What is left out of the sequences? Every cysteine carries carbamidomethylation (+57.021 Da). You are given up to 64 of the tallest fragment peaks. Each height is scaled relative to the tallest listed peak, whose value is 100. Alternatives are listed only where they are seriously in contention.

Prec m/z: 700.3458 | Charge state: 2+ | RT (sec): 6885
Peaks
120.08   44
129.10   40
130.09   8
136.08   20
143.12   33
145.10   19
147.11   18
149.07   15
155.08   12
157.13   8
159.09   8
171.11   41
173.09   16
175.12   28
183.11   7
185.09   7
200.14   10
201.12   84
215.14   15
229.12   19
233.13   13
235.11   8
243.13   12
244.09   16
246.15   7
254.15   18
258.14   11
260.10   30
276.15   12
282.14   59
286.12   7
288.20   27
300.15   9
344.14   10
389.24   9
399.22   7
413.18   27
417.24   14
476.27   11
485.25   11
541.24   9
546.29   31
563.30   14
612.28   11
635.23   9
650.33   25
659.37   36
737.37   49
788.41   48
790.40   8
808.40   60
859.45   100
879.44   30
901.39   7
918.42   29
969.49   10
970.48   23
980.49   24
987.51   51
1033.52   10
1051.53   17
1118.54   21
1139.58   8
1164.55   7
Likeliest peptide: AN(-17.03)LMQAEIEELR
Estimated probability: 0.70
Runners-up: none
Neutral mass: 1398.677 Da
Assigned peaks:
y1	175.12
a3	254.15
b3	282.14
y2	288.20
b4	413.18
y3	417.24
y8-H2O++	485.25
b5	541.24
y4	546.29
b6	612.28
y5	659.37
y6	788.41
y7	859.45
y8-H2O	969.49
y8-NH3	970.48
y8	987.51
y9	1118.54

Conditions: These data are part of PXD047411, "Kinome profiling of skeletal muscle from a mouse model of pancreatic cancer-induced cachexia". The sample is from Mus musculus. Recorded for this sample: strain: C57BL/6J; material: quadriceps muscle; extract: multiplexed kinase inhibitor bead enrichment. The sample was digested using trypsin. Fragmentation by HCD; spectra measured on Q Exactive HF.